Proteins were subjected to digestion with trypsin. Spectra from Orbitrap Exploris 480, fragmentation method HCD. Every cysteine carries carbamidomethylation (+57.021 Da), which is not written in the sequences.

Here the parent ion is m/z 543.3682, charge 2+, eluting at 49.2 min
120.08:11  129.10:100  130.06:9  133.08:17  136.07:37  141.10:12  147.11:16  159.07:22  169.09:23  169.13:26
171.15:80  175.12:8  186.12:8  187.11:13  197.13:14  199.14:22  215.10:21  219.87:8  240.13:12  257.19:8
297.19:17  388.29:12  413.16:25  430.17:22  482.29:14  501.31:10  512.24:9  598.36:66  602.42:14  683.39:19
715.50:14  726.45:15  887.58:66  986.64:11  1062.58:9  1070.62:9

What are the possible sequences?
VVTALTLLKK (0.99)

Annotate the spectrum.
| m/z | ion |
|---|---|
| 147.11 | y1 |
| 388.29 | y3 |
| 602.42 | y5 |
| 715.50 | y6 |
| 887.58 | y8 |
| 986.64 | y9 |
| 199.14 | b2 |
| 129.10 | y1-H2O |
| 257.19 | y2-H2O |
| 171.15 | a2 |

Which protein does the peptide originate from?
Proteasome subunit beta type-7-B (PBB2, Q7DLS1), residues 115 to 124 (other genes whose proteins hold it: 1).

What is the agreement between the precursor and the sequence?
A theoretical m/z of 543.3683 puts the error at -0.1 ppm.

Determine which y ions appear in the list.
y1, y3, y5, y6, y8 and y9.

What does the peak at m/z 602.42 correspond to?
At m/z 602.42 the ion is y5, which denotes the last 5 residues (TLLKK), charge 1+.